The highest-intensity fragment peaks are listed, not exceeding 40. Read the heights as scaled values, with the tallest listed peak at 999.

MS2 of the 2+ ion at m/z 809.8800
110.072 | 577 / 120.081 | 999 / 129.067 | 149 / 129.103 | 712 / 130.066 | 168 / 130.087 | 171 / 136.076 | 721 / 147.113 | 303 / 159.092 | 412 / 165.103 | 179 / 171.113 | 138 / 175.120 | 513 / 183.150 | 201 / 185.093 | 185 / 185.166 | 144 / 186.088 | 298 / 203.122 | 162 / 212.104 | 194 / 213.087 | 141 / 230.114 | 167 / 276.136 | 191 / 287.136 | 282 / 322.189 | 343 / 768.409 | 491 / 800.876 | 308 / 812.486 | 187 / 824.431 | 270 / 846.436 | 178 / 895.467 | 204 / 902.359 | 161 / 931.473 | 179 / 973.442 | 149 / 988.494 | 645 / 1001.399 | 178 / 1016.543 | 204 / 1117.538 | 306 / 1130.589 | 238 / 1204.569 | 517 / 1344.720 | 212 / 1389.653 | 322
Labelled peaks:
175.120 → y1
322.189 → y2
768.409 → y6
931.473 → y7
988.494 → y8
1117.538 → y9
1204.569 → y10
1389.653 → y12
230.114 → b2
287.136 → b3
212.104 → b2-H2O
213.087 → b2-NH3
800.876 → parent-H2O++
186.088 → internal-GQ
120.081 → F immonium
136.076 → Y immonium
Assignment: QTGQSEGYGFLEFR 0.99
Modifications: none
Elemental formula: C72H103N19O24
Calculated mass: 1617.7423 Da
Error: +1.9 ppm
Share of listed intensity explained: 53%
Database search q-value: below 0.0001
Precursor neutral mass: 1617.745 Da

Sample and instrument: Proteins were cut into peptides with trypsin. The experiment used HCD for fragmentation.